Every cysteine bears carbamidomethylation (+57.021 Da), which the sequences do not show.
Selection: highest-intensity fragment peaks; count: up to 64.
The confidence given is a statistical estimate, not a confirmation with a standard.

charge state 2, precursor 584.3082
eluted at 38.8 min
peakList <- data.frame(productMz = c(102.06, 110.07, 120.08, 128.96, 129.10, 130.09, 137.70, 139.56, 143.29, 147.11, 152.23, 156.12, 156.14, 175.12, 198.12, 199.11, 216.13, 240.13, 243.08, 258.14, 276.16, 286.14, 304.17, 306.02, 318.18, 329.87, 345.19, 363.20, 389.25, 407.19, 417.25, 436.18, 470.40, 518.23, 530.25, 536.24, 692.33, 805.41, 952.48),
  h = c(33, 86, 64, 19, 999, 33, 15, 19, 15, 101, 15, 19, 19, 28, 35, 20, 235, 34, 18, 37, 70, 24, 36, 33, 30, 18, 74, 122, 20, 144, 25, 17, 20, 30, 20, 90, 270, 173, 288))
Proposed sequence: SKFLGVEMEK
Conf.: 0.99
Next best: nothing close
Modified residues: none
Chemical formula: C52H86N12O16S
Calculated mass: 1166.6005 Da
Error: +1.1 ppm
Bonds covered: 7 of 9
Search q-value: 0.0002
Protein's organism: Homo sapiens
Measured neutral mass: 1166.602 Da
Peaks accounted for: 129.10 [y1-H2O] | 952.48 [y8] | 692.33 [y6] | 216.13 [b2] | 805.41 [y7] | 407.19 [y3] | 363.20 [b3] | 147.11 [y1] | 536.24 [y4] | 345.19 [b3-H2O] | 276.16 [y2] | 120.08 [immonium F] | 258.14 [y2-H2O] | 198.12 [b2-H2O] | 130.09 [y1-NH3] | 102.06 [immonium E] | 318.18 [int FLG] | 518.23 [y4-H2O] | 417.25 [int FLGV] | 286.14 [int GVE] | 199.11 [b2-NH3]

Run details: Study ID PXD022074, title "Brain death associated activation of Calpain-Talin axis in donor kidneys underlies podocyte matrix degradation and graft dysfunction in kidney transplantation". The sample was prepared from Homo sapiens. Experimental condition: run type: fraction series; material: kidney cortex biopsy, pooled; fraction: gel slice 05. Proteins were cut into peptides with trypsin. Spectra from Q Exactive HF.